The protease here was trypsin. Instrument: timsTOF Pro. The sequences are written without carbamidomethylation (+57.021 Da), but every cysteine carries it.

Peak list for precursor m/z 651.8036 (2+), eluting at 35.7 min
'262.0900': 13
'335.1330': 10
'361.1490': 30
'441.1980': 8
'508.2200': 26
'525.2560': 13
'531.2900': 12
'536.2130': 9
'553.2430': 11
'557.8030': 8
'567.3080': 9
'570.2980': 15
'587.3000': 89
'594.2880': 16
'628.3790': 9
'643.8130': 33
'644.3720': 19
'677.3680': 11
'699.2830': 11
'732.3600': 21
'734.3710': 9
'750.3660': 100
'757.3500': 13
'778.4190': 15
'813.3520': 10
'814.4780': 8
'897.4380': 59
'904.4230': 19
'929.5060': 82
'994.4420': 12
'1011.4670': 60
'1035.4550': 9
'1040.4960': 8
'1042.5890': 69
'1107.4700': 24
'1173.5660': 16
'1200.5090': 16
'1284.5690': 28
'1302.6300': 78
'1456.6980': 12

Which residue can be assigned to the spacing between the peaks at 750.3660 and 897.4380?
gap=147.0720; residue=phenylalanine (F); residue mass=147.0684

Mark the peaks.
y5 587.3000 | y6 +Y 750.3660 | y7 +F 897.4380 | y8 +N 1011.4670 | b5 553.2430 | b7 +YP 813.3520 | y6-H2O 732.3600 | y8-NH3 994.4420 | b5-NH3 536.2130 | b6-NH3 699.2830 | int. GYN 335.1330 | int. PDLD 441.1980

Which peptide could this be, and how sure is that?
AGYNFYPDLDK
Assignment confidence: 99%

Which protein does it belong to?
PKD domain-containing protein (BKM63_07315, A0A1J7BVF8), residues 469 to 479; number of other genes with the same peptide: 1.

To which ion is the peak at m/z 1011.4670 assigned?
The identity of the m/z 1011.4670 peak is y8: the last 8 residues (NFYPDLDK), charge 1+.

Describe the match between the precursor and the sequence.
Theory gives m/z 651.8037; the error is then -0.1 ppm.

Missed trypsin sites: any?
Count: 0.